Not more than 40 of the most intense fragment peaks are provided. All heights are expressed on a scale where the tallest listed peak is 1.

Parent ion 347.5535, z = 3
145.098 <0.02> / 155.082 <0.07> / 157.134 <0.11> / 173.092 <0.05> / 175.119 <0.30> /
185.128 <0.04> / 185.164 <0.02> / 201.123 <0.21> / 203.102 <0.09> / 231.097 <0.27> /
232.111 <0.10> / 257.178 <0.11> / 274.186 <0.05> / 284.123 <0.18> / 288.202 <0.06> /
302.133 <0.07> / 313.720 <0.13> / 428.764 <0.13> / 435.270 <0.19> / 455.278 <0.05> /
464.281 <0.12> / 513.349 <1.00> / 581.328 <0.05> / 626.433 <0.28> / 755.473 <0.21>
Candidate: IATELPLKR
Match confidence: 99%
Modifications: none | Molecular formula: C47H85N13O13 | Monoisotopic mass: 1039.6390 Da | Error: -0.3 ppm | Explained intensity: 83% | Neutral mass: 1039.639 Da | Stretches of unproven order: P6-K8
Interpreted peaks:
- 145.098: int. AT-CO
- 155.082: int. AT-H2O
- 157.134: a2
- 173.092: int. AT
- 175.119: y1
- 185.128: b2
- 203.102: int. TE-CO
- 231.097: int. TE
- 257.178: y4^2
- 284.123: int. ATE-H2O
- 302.133: int. ATE
- 313.720: y5^2
- 428.764: y7^2
- 455.278: y8-H2O^2
- 464.281: y8^2
- 513.349: y4
- 626.433: y5
- 755.473: y6

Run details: Peptides were generated by digestion with trypsin. The instrument used was Q Exactive HF.